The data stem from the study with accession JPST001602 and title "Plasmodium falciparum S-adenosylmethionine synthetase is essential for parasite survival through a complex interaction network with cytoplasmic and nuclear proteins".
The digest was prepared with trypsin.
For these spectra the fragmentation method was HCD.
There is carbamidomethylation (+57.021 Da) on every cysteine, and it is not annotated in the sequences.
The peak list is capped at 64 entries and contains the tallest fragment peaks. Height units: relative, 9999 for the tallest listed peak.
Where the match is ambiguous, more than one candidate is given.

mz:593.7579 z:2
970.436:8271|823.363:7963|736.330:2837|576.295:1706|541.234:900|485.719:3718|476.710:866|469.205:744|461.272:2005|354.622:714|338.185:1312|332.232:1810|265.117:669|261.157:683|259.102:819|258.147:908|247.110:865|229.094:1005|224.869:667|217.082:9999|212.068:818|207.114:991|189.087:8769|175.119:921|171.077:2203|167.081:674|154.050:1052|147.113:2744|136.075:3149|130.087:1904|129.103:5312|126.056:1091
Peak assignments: {"129.10": "y1-H2O", "130.09": "y1-NH3", "147.11": "y1", "189.09": "a2", "217.08": "b2", "332.23": "y3", "461.27": "y4", "476.71": "y8-H2O^2+", "485.72": "y8^2+", "541.23": "y9-H2O^2+", "576.30": "y5", "736.33": "y6", "823.36": "y7", "970.44": "y8"}
Rank 1: SEFSCDEGKK
Estimated confidence: 99%
Modified residues: only the fixed ones
Chemical formula: C48H75N13O20S
Monoisotopic mass: 1185.4972 Da
Intensity explained: 75%
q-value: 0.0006
Neutral mass: 1185.501 Da